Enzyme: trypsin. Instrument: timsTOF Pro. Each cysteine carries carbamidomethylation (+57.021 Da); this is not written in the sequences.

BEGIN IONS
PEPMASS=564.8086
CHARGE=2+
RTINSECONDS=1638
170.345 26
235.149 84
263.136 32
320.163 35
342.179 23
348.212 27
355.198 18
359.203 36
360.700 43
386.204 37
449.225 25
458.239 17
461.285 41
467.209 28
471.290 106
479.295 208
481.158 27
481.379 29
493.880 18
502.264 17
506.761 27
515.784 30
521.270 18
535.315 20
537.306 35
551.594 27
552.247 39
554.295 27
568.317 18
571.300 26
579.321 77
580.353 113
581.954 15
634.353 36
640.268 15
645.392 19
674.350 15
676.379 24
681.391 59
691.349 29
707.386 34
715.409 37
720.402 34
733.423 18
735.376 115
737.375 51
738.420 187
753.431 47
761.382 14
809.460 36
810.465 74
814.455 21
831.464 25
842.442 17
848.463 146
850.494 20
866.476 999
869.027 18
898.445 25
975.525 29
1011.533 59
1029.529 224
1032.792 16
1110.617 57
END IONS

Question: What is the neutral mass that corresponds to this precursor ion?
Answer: Take the m/z, subtract 1.00728, multiply what remains by 2, and you get 1127.603 Da.

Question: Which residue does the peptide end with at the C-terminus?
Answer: Leucine or isoleucine [L/I].

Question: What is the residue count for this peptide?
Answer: 11 residues long.

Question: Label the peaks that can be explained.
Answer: y4 = 479.295 | y5 +T = 580.353 | y6 +T = 681.391 | y7 +G = 738.420 | y8 +A = 809.460 | y9 +G = 866.476 | y10 +Y = 1029.529 | b2 +VY = 263.136 | b3 +G = 320.163 | y4-H2O = 461.285 | y7-H2O = 720.402 | y7-H2O^2+ = 360.700 | y9-H2O = 848.463 | y10-H2O = 1011.533 | b9-H2O = 842.442

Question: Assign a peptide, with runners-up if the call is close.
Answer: VYGAGTTPLHL
Reliability: 99%

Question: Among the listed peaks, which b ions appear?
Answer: b2 and b3.

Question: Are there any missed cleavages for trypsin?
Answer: The peptide contains none.